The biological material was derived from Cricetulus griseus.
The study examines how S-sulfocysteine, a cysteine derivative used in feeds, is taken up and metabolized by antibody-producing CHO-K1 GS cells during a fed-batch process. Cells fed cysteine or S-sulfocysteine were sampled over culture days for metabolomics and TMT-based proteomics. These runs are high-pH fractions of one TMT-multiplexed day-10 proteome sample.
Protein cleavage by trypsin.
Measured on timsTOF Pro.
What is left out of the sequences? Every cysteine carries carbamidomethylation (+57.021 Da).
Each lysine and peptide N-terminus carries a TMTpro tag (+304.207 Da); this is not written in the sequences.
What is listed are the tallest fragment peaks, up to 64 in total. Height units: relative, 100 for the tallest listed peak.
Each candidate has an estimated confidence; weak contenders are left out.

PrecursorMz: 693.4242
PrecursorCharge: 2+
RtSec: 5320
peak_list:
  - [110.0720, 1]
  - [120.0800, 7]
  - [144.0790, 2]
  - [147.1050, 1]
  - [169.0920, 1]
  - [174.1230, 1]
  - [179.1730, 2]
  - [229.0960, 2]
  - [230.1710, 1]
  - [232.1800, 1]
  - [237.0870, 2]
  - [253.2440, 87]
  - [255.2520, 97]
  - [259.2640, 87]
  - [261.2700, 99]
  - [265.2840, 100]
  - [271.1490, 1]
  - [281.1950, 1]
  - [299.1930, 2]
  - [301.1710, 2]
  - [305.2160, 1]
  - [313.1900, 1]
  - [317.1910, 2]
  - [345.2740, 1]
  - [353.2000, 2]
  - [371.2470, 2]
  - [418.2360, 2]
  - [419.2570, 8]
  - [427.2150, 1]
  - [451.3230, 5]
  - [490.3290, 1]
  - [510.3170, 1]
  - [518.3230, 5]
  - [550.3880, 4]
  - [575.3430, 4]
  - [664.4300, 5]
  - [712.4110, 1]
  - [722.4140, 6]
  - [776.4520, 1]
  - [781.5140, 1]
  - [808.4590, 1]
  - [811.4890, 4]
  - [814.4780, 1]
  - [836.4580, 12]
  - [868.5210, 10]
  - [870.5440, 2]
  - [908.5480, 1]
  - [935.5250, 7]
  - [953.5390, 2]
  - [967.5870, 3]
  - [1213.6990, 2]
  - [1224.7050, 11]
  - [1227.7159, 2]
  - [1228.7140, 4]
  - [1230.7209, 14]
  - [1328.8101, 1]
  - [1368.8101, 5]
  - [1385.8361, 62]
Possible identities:
* NVGFNVK | 0.80
* anything else | 0.20
Annotated peaks: 1385.84 prec+ | 836.46 b5+ | 868.52 y5+ | 419.26 b1+ | 120.08 Imm-F | 935.53 b6+ | 722.41 b4+ | 451.32 y1+ | 664.43 y3+ | 518.32 b2+ | 575.34 b3+ | 550.39 y2+ | 967.59 y6+ | 808.46 a5+ | 490.33 a2+ | 305.22 cleaved tag